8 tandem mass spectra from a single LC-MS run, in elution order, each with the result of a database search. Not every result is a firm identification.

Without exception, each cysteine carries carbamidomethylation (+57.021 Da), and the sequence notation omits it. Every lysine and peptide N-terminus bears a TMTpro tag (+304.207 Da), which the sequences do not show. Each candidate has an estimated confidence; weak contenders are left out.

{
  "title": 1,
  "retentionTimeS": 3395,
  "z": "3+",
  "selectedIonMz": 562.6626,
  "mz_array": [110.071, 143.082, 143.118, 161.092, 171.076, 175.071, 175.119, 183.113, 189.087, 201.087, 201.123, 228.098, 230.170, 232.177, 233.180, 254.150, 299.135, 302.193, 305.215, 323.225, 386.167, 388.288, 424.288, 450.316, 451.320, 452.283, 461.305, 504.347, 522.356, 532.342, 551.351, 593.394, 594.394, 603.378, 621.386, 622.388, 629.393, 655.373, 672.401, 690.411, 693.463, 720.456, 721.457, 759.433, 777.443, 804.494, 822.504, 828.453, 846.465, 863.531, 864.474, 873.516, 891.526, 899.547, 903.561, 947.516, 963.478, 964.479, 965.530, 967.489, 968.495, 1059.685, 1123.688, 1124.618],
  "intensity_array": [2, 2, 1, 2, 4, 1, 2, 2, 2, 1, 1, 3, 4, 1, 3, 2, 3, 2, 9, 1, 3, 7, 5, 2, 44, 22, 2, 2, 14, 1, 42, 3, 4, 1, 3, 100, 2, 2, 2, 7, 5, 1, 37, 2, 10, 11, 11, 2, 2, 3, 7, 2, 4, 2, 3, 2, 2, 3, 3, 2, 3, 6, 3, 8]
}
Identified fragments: 451.320 is y1 +K | 522.356 is y2 +A | 593.394 is y3 +A | 690.411 is y4 +N[Ammonia-loss] | 777.443 is y5 +S | 864.474 is y6 +S | 965.530 is y7 +T | 452.283 is b1 +F | 551.351 is b2 +V | 622.388 is b3 +A | 721.457 is b4 +V | 822.504 is b5 +T | 504.347 is y2-18 | 672.401 is y4-18 | 759.433 is y5-18 | 846.465 is y6-18 | 947.516 is y7-18 | 804.494 is b5-18 | 891.526 is b6-18 | 424.288 is a1 | 594.394 is a3 | 693.463 is a4 | 143.082 is int(AA) | 161.092 is int(TS-28) | 171.076 is int(TS-18) | 175.071 is int(SS) | 183.113 is int(VT-18) | 189.087 is int(TS) | 201.123 is int(VT) | 305.215 is cleaved tag
Possible sequences:
- FVAVTSSN[Ammonia-loss]AAK (0.75)
Observed mass: 1684.966 Da

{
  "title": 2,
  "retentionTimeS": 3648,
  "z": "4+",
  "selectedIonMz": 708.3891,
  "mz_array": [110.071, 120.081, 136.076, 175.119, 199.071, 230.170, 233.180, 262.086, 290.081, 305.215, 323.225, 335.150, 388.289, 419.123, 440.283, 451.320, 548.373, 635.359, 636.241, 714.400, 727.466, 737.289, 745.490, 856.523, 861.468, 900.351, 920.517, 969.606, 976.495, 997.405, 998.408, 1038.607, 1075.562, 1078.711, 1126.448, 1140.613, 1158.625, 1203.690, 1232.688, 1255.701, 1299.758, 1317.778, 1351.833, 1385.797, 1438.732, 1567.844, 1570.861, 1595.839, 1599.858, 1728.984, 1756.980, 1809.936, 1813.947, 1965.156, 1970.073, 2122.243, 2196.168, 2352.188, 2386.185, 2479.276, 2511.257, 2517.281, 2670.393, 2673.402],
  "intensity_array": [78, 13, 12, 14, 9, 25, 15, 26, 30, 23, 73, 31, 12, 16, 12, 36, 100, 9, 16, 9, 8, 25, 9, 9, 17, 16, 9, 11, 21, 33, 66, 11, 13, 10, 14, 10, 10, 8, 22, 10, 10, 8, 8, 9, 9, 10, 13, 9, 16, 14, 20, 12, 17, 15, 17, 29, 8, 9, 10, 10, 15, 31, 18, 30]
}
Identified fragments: 451.320 is y1 +K | 548.373 is y2 +P | 920.517 is b5 | 1158.625 is b7 +HT | 856.523 is b5-64 | 1140.613 is b7-18 | 1570.861 is b11-18 | 110.071 is imm H | 120.081 is imm F | 305.215 is cleaved tag
Possible sequences:
- M[Oxidation]LINQHTLLFGGDTNPAHPK at M+2 (0.50)
Observed mass: 2829.527 Da (M+2 peak)

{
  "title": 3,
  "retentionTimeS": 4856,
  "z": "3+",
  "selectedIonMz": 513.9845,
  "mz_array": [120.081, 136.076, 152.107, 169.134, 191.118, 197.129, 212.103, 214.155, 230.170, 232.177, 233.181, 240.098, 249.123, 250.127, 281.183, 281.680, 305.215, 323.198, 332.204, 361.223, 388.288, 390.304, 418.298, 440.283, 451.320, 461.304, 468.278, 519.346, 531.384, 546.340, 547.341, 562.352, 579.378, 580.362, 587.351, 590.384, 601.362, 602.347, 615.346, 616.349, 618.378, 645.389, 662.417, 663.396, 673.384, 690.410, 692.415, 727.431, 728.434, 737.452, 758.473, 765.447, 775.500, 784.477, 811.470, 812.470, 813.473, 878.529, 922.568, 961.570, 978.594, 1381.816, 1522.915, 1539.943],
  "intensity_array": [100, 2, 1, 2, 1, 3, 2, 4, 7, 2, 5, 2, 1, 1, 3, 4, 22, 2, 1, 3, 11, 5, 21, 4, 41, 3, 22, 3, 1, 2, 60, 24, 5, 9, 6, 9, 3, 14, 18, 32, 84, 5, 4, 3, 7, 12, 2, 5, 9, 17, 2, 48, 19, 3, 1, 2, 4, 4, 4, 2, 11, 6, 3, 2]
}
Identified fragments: 451.320 is y1 +K | 579.378 is y2 +Q | 662.417 is y3 +T[Dehydrated] | 775.500 is y4 +L | 922.568 is y5 +F | 418.298 is b1 +L | 547.341 is b2 +E | 618.378 is b3 +A | 765.447 is b4 +F | 878.529 is b5 +L | 961.570 is b6 +T[Dehydrated] | 562.352 is y2-17 | 281.680 is y2-17^2 | 645.389 is y3-17 | 323.198 is y3-17^2 | 758.473 is y4-17 | 390.304 is a1 | 519.346 is a2 | 590.384 is a3 | 737.452 is a4 | 1539.943 is prec | 169.134 is int(LT[Dehydrated]-28) | 197.129 is int(LT[Dehydrated]) | 212.103 is int(T[Dehydrated]Q) | 120.081 is imm F | 305.215 is cleaved tag
Possible sequences:
- LEAFLT[Dehydrated]QK (0.90)
Modified residues: dehydration on T6; Monoisotopic mass: 1538.9318 Da; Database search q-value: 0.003; Observed mass: 1538.932 Da; Residues the ladder does not order: none

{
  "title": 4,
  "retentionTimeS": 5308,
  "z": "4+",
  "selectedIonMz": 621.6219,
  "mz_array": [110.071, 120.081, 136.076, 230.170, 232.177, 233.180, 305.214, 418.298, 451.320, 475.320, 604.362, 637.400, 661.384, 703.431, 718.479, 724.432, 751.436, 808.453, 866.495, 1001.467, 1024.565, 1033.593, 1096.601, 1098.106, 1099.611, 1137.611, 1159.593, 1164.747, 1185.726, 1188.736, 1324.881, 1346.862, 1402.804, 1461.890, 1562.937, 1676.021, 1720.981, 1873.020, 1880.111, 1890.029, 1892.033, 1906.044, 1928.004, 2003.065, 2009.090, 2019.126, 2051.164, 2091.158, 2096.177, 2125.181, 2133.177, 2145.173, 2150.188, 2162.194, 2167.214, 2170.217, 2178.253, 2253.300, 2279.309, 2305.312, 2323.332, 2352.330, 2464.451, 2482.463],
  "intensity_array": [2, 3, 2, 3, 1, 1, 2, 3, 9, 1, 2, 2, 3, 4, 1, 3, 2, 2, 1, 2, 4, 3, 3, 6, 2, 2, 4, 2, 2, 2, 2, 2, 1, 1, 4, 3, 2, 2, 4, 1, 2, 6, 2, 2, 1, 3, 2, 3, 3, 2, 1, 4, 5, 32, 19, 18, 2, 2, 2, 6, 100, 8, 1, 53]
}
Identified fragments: 451.320 is y1 +K | 1324.881 is y6 | 1461.890 is y7 +D[Cation:Na] | 1562.937 is y8 +T | 1676.021 is y9 +L | 1880.111 is y11 +GF | 1033.593 is y13^2 +GE | 418.298 is b1 +I | 475.320 is b2 +G | 604.362 is b3 +E | 661.384 is b4 +G | 808.453 is b5 +F | 1159.593 is b8 +LTD[Cation:Na] | 120.081 is imm F | 305.214 is cleaved tag
Possible sequences:
- IGEGFLTDLSQLKK + a sodium ion in place of a proton (+21.982 Da) (site open) (0.40)
Observed mass: 2482.458 Da

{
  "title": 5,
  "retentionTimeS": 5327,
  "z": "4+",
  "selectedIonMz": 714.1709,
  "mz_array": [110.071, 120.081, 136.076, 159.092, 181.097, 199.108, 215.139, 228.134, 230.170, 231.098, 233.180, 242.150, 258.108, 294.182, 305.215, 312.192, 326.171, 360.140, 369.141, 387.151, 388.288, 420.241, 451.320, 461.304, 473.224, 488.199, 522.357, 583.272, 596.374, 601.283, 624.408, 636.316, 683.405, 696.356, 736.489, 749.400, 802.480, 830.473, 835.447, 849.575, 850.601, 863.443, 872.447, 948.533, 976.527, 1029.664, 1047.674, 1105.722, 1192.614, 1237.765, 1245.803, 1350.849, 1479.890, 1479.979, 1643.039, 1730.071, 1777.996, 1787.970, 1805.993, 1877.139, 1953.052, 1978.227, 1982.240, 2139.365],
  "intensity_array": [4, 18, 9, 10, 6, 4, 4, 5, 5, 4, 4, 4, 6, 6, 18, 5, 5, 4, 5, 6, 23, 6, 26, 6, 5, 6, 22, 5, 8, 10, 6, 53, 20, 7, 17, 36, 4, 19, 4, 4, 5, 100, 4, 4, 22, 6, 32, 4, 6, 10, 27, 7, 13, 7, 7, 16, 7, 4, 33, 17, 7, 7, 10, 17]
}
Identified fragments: 451.320 is y1 +K | 522.357 is y2 +A | 736.489 is y4 +LT | 849.575 is y5 +L | 1047.674 is y7 +PT | 1479.979 is y8 +K | 1643.039 is y9 +Y | 1730.071 is y10 +S | 1877.139 is y11 +F | 420.241 is b1 +D | 636.316 is b3 +TD | 749.400 is b4 +I | 863.443 is b5 +N | 976.527 is b6 +I | 1805.993 is b10 | 1029.664 is y7-18 | 1192.614 is b8-18 | 1787.970 is b10-18 | 835.447 is a5 | 948.533 is a6 | 1777.996 is a10 | 181.097 is int(PT-18) | 199.108 is int(PT) | 215.139 is int(TL) | 228.134 is int(IN) | 294.182 is int(PTL-18) | 312.192 is int(PTL) | 596.374 is int(YK) | 683.405 is int(SYK) | 830.473 is int(FSYK) | 120.081 is imm F | 136.076 is imm Y | 305.215 is cleaved tag
Possible sequences:
- DTDINIFSYKPTLLTAK at M+1 (0.99)
Modified residues: only the fixed ones; Monoisotopic mass: 2851.6517 Da; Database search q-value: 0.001; Protein match: Cap-specific mRNA (nucleoside-2'-O-)-methyltransferase 1 (Cmtr1, Q5U2Z5); Observed mass: 2852.654 Da (M+1 peak); Residues the ladder does not order: T2-D3, P11-T12, L14-T15

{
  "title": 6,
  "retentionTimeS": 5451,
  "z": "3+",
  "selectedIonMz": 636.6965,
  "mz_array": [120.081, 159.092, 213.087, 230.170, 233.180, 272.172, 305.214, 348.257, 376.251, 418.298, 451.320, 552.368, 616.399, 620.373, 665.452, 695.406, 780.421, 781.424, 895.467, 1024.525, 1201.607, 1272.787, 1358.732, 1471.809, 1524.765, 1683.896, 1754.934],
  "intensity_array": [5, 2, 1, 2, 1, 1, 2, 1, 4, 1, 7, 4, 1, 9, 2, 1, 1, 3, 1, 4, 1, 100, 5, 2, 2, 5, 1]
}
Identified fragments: 451.320 is y1 +K | 552.368 is y2 +T | 665.452 is y3 +L | 376.251 is b1 +A | 780.421 is b5 | 348.257 is a1 | 120.081 is imm F | 159.092 is imm W | 305.214 is cleaved tag | 781.424 is b5 M+1
Possible sequences:
- AFEAGWGFALTK at M+2 (0.85)
Modified residues: only the fixed ones; Monoisotopic mass: 1905.0646 Da; Observed mass: 1907.068 Da (M+2 peak); Residues the ladder does not order: F2-G5, W6-A9

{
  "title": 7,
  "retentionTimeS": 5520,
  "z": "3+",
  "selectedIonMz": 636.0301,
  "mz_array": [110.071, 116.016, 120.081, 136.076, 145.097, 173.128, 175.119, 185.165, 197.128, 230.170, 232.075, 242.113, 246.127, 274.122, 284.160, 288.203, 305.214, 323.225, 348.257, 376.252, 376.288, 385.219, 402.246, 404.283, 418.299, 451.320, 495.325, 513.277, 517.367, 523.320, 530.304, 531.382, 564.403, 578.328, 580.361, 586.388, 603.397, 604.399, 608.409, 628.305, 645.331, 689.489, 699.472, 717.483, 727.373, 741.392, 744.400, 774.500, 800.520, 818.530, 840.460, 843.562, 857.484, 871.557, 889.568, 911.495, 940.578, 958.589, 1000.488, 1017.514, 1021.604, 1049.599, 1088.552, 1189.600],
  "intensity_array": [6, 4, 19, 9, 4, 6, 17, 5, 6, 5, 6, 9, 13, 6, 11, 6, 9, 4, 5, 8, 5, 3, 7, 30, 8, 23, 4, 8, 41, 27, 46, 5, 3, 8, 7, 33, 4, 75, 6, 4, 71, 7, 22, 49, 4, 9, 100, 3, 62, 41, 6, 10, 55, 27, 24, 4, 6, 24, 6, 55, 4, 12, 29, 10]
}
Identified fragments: 175.119 is y1 +R | 288.203 is y2 +L | 402.246 is y3 +N | 530.304 is y4 +Q | 645.331 is y5 +N[Deamidated] | 744.400 is y6 +V | 857.484 is y7 +L | 1017.514 is y8 +C | 1088.552 is y9 +A | 1189.600 is y10 +T | 404.283 is b1 +V | 517.367 is b2 +I | 604.399 is b3 +S | 717.483 is b4 +L | 818.530 is b5 +T | 889.568 is b6 +A | 1049.599 is b7 +C | 385.219 is y3-17 | 513.277 is y4-17 | 628.305 is y5-17 | 727.373 is y6-17 | 840.460 is y7-17 | 1000.488 is y8-17 | 586.388 is b3-18 | 699.472 is b4-18 | 800.520 is b5-18 | 871.557 is b6-18 | 376.288 is a1 | 689.489 is a4 | 1021.604 is a7 | 232.075 is int(AC) | 246.127 is int(CL-28) | 274.122 is int(CL) | 305.214 is cleaved tag
Possible sequences:
- VISLTACLVN[Deamidated]QNLR (0.99)
Modified residues: deamidation on N10; Monoisotopic mass: 1905.0678 Da; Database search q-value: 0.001; Protein match: Thy-1 membrane glycoprotein (Thy1, P01830); Observed mass: 1905.068 Da; Residues the ladder does not order: none

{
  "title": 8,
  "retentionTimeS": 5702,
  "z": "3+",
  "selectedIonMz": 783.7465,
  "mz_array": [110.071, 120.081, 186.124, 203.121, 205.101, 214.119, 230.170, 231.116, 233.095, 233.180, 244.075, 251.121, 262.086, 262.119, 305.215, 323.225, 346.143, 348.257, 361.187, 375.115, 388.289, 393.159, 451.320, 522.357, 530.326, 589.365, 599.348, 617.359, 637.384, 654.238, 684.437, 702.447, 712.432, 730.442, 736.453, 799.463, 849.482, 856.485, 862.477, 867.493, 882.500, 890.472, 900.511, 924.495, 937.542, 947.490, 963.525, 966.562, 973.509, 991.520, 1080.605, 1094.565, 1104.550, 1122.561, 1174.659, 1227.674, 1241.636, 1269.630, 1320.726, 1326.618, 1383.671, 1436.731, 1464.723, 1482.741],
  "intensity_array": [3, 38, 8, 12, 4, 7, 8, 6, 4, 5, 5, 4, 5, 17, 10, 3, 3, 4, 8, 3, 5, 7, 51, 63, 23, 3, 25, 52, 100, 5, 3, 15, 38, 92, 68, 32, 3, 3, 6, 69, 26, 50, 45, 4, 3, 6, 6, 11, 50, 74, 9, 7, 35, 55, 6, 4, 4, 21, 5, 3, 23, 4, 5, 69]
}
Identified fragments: 451.320 is y1 +K | 522.357 is y2 +A | 637.384 is y3 +D | 736.453 is y4 +V | 867.493 is y5 +M | 966.562 is y6 +V | 1080.605 is y7 +N | 1227.674 is y8 +F | 530.326 is b2 +PQ | 617.359 is b3 +S | 730.442 is b4 +I | 890.472 is b5 +C | 991.520 is b6 +T | 1122.561 is b7 +M | 1269.630 is b8 +F | 1383.671 is b9 +N | 1482.741 is b10 +V | 849.482 is y5-18 | 599.348 is b3-18 | 712.432 is b4-18 | 973.509 is b6-18 | 1104.550 is b7-18 | 1464.723 is b10-18 | 589.365 is a3 | 702.447 is a4 | 862.477 is a5 | 963.525 is a6 | 1094.565 is a7 | 1241.636 is a8 | 186.124 is int(NV-28) | 203.121 is int(VM-28) | 205.101 is int(TM-28) | 214.119 is int(NV) | 231.116 is int(VM) | 233.095 is int(TM) | 244.075 is int(CT-18) | 262.086 is int(CT) | 262.119 is int(FN) | 346.143 is int(MVD) | 361.187 is int(FNV) | 393.159 is int(MFN) | 120.081 is imm F | 305.215 is cleaved tag
Possible sequences:
- PQSICTMFNVMVDAK (0.99)
Modified residues: only the fixed ones; Monoisotopic mass: 2348.2188 Da; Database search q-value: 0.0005; Protein match: Calcium-dependent secretion activator 1 (Cadps, Q62717); Observed mass: 2348.218 Da; Residues the ladder does not order: P1-Q2

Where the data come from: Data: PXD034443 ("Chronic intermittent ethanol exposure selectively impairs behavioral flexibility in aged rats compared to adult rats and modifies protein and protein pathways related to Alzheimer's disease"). Sample source (organism): Rattus norvegicus. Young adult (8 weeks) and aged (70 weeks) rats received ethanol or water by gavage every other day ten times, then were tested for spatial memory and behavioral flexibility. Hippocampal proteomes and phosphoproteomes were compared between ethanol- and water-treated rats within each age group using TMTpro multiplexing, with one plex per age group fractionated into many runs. Sample details: material: hippocampus; time: aged (70 weeks old at start); tmt mix: ethanol gavage and water gavage rats; fraction: 5. For digestion, trypsin was used. For these measurements the instrument was Q Exactive HF.